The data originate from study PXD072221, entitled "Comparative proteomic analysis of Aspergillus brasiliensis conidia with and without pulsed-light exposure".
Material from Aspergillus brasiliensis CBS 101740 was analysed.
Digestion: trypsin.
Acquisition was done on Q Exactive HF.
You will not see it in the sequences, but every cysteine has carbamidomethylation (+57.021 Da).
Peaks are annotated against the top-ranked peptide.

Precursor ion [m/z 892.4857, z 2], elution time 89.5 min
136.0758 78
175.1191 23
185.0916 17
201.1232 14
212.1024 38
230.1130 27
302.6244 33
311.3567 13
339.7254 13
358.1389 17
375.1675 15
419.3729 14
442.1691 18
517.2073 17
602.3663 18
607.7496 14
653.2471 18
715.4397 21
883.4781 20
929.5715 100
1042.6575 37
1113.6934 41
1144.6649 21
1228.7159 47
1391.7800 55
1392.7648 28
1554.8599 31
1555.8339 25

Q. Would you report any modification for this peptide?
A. Negative.

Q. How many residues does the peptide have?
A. The peptide is 15 residues long.

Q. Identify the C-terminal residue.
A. Arginine, i.e. R.

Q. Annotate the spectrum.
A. y1 at 175.1191; y5 at 602.3663; y6 at 715.4397; y8 at 929.5715; y9 at 1042.6575; y10 at 1113.6934; y11 at 1228.7159; y12 at 1391.7800; y13 at 1554.8599; b2 at 230.1130; b2-H2O at 212.1024; b3-H2O at 375.1675; b5-H2O at 653.2471; precursor-H2O²⁺ at 883.4781; int SL at 201.1232; imm Y at 136.0758

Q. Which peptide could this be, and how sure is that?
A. QTYYDALTLINSLLR (secure)

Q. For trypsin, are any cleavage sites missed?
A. No missed sites.